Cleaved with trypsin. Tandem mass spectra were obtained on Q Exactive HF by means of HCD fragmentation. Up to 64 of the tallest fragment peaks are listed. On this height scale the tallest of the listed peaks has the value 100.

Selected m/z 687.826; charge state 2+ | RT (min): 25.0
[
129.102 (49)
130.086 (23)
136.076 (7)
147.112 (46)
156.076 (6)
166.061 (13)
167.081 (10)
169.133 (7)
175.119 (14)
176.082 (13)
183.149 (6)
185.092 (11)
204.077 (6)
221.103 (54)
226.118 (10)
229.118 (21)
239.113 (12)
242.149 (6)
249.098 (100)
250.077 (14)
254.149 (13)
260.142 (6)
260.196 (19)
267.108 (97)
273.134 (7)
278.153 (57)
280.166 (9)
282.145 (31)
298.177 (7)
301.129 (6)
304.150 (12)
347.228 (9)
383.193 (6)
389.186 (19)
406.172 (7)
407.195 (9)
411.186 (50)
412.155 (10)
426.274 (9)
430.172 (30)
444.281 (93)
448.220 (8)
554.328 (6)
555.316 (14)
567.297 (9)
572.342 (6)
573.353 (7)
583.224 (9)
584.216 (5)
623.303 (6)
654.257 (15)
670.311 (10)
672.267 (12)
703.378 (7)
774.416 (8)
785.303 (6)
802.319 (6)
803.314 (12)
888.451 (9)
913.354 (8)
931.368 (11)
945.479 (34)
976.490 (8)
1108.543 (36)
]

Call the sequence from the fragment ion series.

The precursor appears at m/z 687.826 with charge 2+; its neutral mass is 1373.637 Da.

y ladder, starting at 19.018 for water plus a proton, read from the C-terminus:
y1 147.112: +128.094 = K
y2 260.196: +113.084 = L/I
y3 347.228: +87.032 = S
y4 444.281: +97.053 = P
y5 572.342: +128.061 = Q
y6 703.378: +131.036 = M
y7 774.416: +71.038 = A
y8 888.451: +114.035 = N
y9 945.479: +57.028 = G
y10 1108.543: +163.064 = Y
Step from the last y ion to MH+: 266.10 = a gap that could be E + H

The b series is read from the N-terminus and starts from a proton (1.007):
b2 267.108: +266.101 = a gap that could be E + H
b3 430.172: +163.064 = Y
b ion 672.267: +242.095 = a gap that could be N + Q
b ion 803.314: +131.047 = M
b ion 931.368: +128.054 = Q

So far the sequence reads <gap 266.101>YGNAMQPSLK, with masses in place of the unread parts. Each L may be isoleucine.

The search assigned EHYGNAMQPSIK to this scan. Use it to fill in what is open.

EH weighs 266.102, for the gap of 266.101.
Total: 1373.640 Da calculated, 1373.637 Da from the precursor.

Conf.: very strong
Identified fragments: {"249.098": "b2-H2O", "267.108": "b2", "444.281": "y4", "129.102": "y1-H2O", "147.112": "y1", "1108.543": "y10", "945.479": "y9", "430.172": "b3", "130.086": "y1-NH3", "260.196": "y2", "654.257": "b6-H2O", "555.316": "y5-NH3", "239.113": "a2", "803.314": "b7", "672.267": "b6", "931.368": "b8", "185.092": "internal PS", "167.081": "internal PS-H2O", "226.118": "internal QP", "280.166": "internal PSI-H2O", "583.224": "b5-H2O", "426.274": "y4-H2O", "888.451": "y8", "347.228": "y3", "913.354": "b8-H2O", "774.416": "y7", "298.177": "internal PSI", "136.076": "immonium Y", "273.134": "internal HY-CO", "703.378": "y6", "406.172": "internal YGNA", "554.328": "y5-H2O", "623.303": "y11²⁺", "785.303": "b7-H2O", "572.342": "y5", "301.129": "internal HY"}